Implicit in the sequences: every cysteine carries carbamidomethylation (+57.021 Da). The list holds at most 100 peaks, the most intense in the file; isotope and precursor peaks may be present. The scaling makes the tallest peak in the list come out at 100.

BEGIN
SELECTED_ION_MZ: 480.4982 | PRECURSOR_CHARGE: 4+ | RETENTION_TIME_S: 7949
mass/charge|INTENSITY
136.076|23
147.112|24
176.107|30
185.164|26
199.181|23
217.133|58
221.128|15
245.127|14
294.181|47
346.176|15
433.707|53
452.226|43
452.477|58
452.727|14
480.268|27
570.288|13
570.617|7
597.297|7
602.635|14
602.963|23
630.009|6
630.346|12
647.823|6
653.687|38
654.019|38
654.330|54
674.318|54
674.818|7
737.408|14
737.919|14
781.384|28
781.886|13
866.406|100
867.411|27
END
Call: LPFTLHDTKPDYACLK
Reliability: 90%
Not ruled out: none
Modifications: only the fixed ones
Precursor error: -1.1 ppm
Intensity explained: 65%
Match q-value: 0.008
Protein: Electron transfer flavoprotein-ubiquinone oxidoreductase (PP_4203, Q88F95)
Order taken from the database: T4-L5, H6-K9, P10-D11, Y12-L15
Matched peaks: 136.076 = Imm-Y, 147.112 = y1, 217.133 = PF-CO internal, 245.127 = PF internal, 346.176 = PFT internal, 433.707 = y7(2+), 452.226 = y15(4+), 452.477 = y15(4+) isotope, 452.727 = y15(4+) 2nd isotope, 570.288 = y14(3+), 602.635 = y15(3+), 654.330 = y5, 674.318 = y11(2+), 674.818 = y11(2+) isotope, 781.384 = y13(2+), 781.886 = y13(2+) isotope, 866.406 = y7, 867.411 = y7 isotope

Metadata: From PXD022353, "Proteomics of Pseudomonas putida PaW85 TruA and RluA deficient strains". Taxonomy: Pseudomonas putida KT2440. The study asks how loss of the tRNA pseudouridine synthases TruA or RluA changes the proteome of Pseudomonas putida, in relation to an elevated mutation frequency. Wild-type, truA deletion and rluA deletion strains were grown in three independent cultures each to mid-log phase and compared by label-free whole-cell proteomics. Enzymatic digestion was performed using trypsin. MS instrument: LTQ Orbitrap XL.